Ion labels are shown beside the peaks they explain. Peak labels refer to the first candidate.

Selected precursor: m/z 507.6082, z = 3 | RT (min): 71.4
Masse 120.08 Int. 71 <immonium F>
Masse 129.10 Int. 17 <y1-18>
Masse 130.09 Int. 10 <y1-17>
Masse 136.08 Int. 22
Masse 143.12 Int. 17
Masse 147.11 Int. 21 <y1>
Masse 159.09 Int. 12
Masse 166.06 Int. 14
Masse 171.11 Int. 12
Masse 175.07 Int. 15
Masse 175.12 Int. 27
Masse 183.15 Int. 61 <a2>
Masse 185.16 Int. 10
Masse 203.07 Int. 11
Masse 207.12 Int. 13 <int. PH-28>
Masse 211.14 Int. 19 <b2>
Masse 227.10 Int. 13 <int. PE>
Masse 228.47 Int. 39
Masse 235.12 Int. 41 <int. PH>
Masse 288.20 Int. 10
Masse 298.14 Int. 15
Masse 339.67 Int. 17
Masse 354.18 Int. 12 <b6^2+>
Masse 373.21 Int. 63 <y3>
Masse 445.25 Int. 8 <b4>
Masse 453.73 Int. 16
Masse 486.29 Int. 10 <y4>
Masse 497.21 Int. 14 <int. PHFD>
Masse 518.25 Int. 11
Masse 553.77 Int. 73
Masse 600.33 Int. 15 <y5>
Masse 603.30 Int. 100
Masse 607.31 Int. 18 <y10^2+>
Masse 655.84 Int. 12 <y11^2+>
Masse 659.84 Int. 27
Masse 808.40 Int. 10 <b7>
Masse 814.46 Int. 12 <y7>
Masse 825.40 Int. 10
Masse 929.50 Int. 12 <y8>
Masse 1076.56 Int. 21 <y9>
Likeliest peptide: PLPHFDTINLPEK, almost certain
Molecular formula: C71H109N17O20; Calculated monoisotopic mass: 1519.8035 Da; Precursor mass error: -0.5 ppm; Explained intensity: 51%; Backbone bonds with an ion: 10 of 12; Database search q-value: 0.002; From protein: Targeting protein for Xklp2 (TPX2, Q9ULW0); Organism: Homo sapiens; Peptide ends: one end was not made by the enzyme; Residues the ladder does not order: P1-L2, P11-E12

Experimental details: Sample: Homo sapiens. Conditions of this sample: strain: HEK-293T; material: nuclear extract; extract: mNeonGreen-Trap immunoprecipitation. Proteolytic enzyme: trypsin. How were the spectra acquired? On Orbitrap Exploris 480, using HCD.